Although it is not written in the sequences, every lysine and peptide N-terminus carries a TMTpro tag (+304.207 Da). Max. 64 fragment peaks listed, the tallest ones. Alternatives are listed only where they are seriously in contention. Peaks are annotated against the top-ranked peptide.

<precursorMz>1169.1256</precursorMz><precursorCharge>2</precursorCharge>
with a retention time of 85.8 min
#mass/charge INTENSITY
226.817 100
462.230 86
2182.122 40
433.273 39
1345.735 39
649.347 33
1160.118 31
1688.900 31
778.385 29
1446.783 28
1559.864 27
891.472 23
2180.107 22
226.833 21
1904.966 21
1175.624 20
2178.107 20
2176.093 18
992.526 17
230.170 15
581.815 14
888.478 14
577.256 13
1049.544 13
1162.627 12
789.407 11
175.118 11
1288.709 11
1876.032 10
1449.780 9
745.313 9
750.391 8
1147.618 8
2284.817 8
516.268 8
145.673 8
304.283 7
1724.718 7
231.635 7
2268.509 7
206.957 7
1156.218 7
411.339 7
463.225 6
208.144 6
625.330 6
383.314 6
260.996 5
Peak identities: 462.230 is y(4) | 433.273 is b(1) | 1345.735 is y(13) | 649.347 is b(3) | 1160.118 is precursor-H2O++ | 1688.900 is y(16) | 778.385 is b(4) | 1446.783 is y(14) | 1559.864 is y(15) | 891.472 is b(5) | 1904.966 is y(18) | 1175.624 is y(11) | 992.526 is b(6) | 888.478 is y(8) | 577.256 is y(5) | 1049.544 is b(7) | 1162.627 is b(8) | 789.407 is y(7) | 175.118 is y(1) | 1288.709 is y(12) | 1876.032 is b(15) | 1449.780 is b(11) | 750.391 is a(4)
Candidate: QTDELTGLSSLVVLDSAER, probability 99%
Modifications: only the fixed ones
Formula: C93[13C]7H170N24[15N]2O37
Monoisotopic mass: 2336.2396 Da
Precursor mass error: -1.3 ppm
Share of listed intensity explained: 59%
Cleavages seen: 12 of 18
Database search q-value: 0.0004
Residues the ladder does not order: T2-D3, S9-L11, V13-L14, S16-E18

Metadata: Proteins were proteolysed with trypsin. The instrument used was Orbitrap Fusion Lumos.